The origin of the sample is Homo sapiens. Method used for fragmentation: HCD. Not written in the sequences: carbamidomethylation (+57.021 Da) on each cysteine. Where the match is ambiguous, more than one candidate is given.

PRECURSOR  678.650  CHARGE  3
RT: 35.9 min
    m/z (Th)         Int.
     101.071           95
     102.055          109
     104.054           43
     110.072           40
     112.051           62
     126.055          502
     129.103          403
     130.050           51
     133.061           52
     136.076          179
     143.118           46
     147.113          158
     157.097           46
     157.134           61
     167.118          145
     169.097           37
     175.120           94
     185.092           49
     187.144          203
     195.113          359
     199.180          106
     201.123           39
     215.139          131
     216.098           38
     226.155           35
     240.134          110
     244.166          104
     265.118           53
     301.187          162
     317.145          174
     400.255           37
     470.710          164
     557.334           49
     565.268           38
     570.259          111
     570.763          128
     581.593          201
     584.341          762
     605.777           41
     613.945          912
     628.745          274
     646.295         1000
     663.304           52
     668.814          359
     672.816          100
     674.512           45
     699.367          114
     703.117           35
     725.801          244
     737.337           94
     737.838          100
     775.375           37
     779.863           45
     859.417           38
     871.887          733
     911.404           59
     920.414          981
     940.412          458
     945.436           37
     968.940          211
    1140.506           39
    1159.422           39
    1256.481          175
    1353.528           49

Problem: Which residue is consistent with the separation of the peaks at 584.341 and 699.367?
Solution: The step is 115.026; aspartate (D) has residue mass 115.027 and matches it.

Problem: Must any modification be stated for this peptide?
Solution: None to report.

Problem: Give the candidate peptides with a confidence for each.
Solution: PPPPGDENREMDDPSVGPK
Confidence: 99%

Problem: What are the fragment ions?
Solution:
147.113	y(1)
244.166	y(2)
301.187	y(3)
400.255	y(4)
584.341	y(6)
699.367	y(7)
945.436	y(9)
672.816	y(12)++
737.337	y(13)++
871.887	y(16)++
581.593	y(16)+++
920.414	y(17)++
613.945	y(17)+++
968.940	y(18)++
646.295	y(18)+++
195.113	b(2)
725.801	b(13)++
129.103	y(1)-H2O
226.155	y(2)-H2O
911.404	y(17)-H2O++
167.118	a(2)
102.055	imm. E
104.054	imm. M
737.838	y(13)++ 13C